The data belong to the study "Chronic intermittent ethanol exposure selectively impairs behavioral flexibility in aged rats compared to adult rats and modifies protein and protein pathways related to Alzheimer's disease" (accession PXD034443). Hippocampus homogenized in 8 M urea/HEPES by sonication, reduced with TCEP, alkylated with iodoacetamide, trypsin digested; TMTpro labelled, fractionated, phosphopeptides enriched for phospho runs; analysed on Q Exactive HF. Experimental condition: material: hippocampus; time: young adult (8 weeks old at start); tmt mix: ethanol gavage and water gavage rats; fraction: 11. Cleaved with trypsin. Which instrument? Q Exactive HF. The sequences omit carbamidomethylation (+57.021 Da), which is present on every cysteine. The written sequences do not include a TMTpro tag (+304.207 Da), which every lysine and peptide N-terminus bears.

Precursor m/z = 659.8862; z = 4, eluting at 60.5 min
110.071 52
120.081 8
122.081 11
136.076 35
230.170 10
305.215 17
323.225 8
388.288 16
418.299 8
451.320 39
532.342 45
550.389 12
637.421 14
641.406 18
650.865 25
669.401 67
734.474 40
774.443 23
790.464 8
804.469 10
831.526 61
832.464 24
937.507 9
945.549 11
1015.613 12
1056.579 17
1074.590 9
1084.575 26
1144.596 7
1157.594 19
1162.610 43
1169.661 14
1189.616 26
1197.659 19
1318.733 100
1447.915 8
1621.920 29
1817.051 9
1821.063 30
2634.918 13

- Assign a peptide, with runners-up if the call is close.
  LNHYLEDKPSPPSVK
Conf.: almost certain

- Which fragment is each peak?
  451.320 is y1; 550.389 is y2; 637.421 is y3; 734.474 is y4; 831.526 is y5; 1015.613 is y7; 1447.915 is y8; 418.299 is b1; 532.342 is b2; 669.401 is b3; 832.464 is b4; 945.549 is b5; 1074.590 is b6; 1189.616 is b7; 1621.920 is b8; 1056.579 is b6-H2O; 641.406 is a3; 804.469 is a4; 790.464 is int LEDK; 110.071 is imm. H; 136.076 is imm. Y; 305.215 is intact tag

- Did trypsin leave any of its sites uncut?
  None.